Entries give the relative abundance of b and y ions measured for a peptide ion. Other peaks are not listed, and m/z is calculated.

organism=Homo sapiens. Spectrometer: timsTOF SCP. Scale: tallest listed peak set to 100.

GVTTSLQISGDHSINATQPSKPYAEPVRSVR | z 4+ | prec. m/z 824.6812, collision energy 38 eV
357.224	47	y6(2+)
446.225	24	b5
457.264	100	y8(2+)
538.796	67	y9(2+)
587.322	41	y10(2+)
642.315	44	b13(2+)
687.367	56	b7
743.412	63	y13(2+)
800.451	51	b8
857.965	39	y15(2+)
905.950	80	b18(2+)
950.505	44	y17(2+)
1050.563	53	y19(2+)
1059.532	35	b11
1076.585	38	y9

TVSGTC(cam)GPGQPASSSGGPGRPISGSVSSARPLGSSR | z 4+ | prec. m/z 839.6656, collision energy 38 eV
446.225	93	b5
606.255	100	b6
663.277	79	b7
945.409	100	b10
1206.123	81	y26(2+)

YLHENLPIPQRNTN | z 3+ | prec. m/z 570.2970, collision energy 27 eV
329.153	27	b5(2+)
365.186	81	y6(2+)
385.695	39	b6(2+)
421.728	36	y7(2+)
434.222	35	b7(2+)
490.764	25	b8(2+)
504.252	27	y4
632.311	16	y5
657.299	7	b5
729.364	100	y6
738.391	29	b12(2+)
770.383	23	b6
842.448	14	y7
867.436	17	b7
980.520	11	b8

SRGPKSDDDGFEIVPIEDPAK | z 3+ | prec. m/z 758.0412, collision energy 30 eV
315.203	37	y3
385.208	12	y7(2+)
430.230	36	y4
434.742	65	y8(2+)
479.715	91	b9(2+)
508.226	11	b10(2+)
526.310	47	b5
559.272	29	y5
581.760	13	b11(2+)
646.281	58	b12(2+)
702.823	68	b13(2+)
752.357	47	b14(2+)
769.409	100	y7
857.426	72	b16(2+)
868.477	14	y8
921.947	37	b17(2+)
979.461	17	b18(2+)
981.562	35	y9
1110.604	13	y10
1162.512	54	b11
1291.555	29	b12
1429.721	29	y13

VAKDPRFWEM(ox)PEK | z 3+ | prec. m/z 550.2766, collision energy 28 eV
299.208	71	b3
373.208	100	y3
414.235	69	b4
520.244	48	y4
618.298	79	y9(2+)
835.365	63	y6

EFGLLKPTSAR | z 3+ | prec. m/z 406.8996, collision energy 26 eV
330.195	47	y6(2+)
434.236	100	y4
443.279	50	y8(2+)
471.790	41	y9(2+)
487.271	44	b9(2+)
531.289	82	y5
659.383	48	y6
772.468	46	y7

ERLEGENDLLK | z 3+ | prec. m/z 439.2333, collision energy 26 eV
286.151	56	b2
357.674	54	b6(2+)
373.281	61	y3
399.235	50	b3
488.308	53	y4
528.278	100	b4
585.293	63	b10(2+)
585.299	38	b5
602.351	77	y5
714.342	39	b6
731.393	62	y6
788.415	53	y7